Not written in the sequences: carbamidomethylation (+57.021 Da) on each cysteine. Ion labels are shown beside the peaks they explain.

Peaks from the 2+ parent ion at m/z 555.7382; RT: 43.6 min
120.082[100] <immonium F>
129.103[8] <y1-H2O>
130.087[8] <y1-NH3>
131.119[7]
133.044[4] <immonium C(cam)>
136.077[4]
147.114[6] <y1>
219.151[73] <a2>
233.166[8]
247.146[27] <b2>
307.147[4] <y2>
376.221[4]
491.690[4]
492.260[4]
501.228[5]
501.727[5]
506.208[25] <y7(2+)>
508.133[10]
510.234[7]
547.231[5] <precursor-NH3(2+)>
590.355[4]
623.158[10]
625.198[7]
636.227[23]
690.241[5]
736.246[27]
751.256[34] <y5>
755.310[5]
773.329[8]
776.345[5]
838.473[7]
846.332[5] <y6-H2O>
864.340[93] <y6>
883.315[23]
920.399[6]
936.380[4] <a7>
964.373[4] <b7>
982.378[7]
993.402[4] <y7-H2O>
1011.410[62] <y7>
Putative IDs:
#1 VFLDCFCK and a sodium ion in place of a proton (+21.982 Da), position not fixed by the fragments, 0.90

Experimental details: Proteolytic enzyme: trypsin. Instrument: Orbitrap Exploris 480; fragmentation: HCD.